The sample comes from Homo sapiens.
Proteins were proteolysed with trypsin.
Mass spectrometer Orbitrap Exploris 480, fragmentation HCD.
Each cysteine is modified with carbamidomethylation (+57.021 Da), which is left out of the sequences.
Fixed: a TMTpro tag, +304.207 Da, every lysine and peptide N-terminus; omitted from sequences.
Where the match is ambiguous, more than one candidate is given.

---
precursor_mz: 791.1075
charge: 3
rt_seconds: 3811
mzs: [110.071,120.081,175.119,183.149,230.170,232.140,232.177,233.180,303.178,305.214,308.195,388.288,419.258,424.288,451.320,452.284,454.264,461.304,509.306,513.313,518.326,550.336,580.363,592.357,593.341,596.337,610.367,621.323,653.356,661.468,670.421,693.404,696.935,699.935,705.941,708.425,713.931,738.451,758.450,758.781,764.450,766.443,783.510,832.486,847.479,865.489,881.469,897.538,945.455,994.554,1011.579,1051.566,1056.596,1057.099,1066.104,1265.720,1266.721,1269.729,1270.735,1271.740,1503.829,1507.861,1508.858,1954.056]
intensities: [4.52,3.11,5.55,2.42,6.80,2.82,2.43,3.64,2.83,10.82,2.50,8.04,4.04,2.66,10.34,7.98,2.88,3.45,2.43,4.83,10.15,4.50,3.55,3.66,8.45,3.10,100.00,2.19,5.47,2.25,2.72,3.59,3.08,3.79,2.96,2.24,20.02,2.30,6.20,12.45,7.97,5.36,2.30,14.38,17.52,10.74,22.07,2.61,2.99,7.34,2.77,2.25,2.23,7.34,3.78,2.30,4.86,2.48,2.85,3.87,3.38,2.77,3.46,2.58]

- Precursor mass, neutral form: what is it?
  2370.301 Da, which is the difference m/z − 1.00728 multiplied by 3.

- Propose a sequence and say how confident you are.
  FGSGIDIKPGT(ph)PPIAGR, probability 0.99

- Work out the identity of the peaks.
  Imm-F = 120.08, y1+ = 175.12, y2+ = 232.14, y3+ = 303.18, intact tag = 305.21, PPI internal = 308.20, a1+ = 424.29, b1+ = 452.28, b2+ = 509.31, y5+ = 513.31, y6-NH3+ = 593.34, b3+ = 596.34, y6+ = 610.37, b4+ = 653.36, y7-H3PO4+ = 693.40, y11-H3PO4++ = 696.94, b8++ = 713.93, a5+ = 738.45, p-H3PO4+++ = 758.45, p-H3PO4+++ iso1 = 758.78, b5+ = 766.44, b11-H3PO4++ = 832.49, y9-H3PO4+ = 847.48, b6+ = 881.47, y9+ = 945.46, b7+ = 994.55

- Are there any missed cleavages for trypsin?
  None present.